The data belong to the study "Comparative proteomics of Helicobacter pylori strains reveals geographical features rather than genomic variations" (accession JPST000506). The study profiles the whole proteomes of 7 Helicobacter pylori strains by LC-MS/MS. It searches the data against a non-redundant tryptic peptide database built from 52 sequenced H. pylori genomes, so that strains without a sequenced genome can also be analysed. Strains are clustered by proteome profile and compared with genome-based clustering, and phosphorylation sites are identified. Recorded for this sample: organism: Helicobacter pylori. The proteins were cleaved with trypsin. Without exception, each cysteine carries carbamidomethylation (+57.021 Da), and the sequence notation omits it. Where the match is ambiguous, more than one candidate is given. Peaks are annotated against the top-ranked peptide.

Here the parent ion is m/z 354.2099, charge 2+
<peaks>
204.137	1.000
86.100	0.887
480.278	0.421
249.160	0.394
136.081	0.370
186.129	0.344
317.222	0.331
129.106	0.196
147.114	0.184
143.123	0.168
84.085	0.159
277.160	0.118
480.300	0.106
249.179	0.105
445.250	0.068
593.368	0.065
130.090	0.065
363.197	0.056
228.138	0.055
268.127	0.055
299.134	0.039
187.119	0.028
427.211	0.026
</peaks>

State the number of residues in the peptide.
It contains 7 residues.

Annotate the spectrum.
147.114 -> y1 | 204.137 -> y2 | 317.222 -> y3 | 480.278 -> y4 | 593.368 -> y5 | 228.138 -> b3

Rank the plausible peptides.
GGIYIGK, near certain

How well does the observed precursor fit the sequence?
The mass error is +5.5 ppm, as the calculated m/z is 354.2080.

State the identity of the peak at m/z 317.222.
It is y3 at m/z 317.222: the last 3 residues (IGK), charge 1+.